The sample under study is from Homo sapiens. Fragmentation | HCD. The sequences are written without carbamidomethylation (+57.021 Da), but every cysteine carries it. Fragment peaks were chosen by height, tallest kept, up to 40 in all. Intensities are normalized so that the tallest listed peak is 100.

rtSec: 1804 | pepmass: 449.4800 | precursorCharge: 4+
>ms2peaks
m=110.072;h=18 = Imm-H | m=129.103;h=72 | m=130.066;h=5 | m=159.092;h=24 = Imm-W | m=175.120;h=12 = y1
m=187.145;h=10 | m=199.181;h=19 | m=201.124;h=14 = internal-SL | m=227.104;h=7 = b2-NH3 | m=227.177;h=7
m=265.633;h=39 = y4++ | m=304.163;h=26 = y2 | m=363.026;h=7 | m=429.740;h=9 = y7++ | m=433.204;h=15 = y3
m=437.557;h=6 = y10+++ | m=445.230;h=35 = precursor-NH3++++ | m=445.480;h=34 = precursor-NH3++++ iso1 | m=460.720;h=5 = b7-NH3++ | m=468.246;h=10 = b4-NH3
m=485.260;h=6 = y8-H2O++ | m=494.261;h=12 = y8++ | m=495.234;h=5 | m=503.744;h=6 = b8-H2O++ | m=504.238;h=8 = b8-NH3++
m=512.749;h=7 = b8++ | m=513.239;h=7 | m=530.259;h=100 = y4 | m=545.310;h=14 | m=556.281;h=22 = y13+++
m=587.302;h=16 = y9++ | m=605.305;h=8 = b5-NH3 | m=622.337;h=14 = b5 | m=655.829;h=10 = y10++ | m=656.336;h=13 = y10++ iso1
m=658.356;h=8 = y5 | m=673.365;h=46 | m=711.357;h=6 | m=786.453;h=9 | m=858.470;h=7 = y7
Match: KDIQHWESLKPEER (90%)
Modifications: none
Chemical formula: C79H123N23O25
Calculated mass: 1793.9060 Da
Precursor error: -8.4 ppm
Explained intensity: 70%
Residues whose order the peaks leave open: D2-Q4